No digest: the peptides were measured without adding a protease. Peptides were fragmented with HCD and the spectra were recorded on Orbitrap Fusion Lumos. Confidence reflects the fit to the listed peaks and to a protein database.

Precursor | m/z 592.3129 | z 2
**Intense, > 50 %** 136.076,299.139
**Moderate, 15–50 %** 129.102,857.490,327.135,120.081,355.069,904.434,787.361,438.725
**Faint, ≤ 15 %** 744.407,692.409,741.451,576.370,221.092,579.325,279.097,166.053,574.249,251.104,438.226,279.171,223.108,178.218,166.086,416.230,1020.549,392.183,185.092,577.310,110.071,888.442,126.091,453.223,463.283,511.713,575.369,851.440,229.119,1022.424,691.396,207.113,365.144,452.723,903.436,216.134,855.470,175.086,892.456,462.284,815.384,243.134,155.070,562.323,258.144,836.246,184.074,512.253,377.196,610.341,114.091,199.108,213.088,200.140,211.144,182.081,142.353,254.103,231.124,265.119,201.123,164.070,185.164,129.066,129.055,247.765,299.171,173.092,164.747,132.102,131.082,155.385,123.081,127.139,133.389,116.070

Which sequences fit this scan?
YYLAEKHLF
Confidence: confident

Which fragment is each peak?
110.071 immonium H, 120.081 immonium F, 136.076 immonium Y, 166.086 y1, 279.171 y2, 299.139 a2, 327.135 b2, 416.230 y3, 744.407 y6, 857.490 y7, 1020.549 y8

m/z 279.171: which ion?
m/z 279.171, ion y2, the last 2 residues (LF), charge 1+.

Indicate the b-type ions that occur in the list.
b2.

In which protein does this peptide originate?
Tyrosine-protein kinase BTK (BTK, Q06187), residues 344 to 352.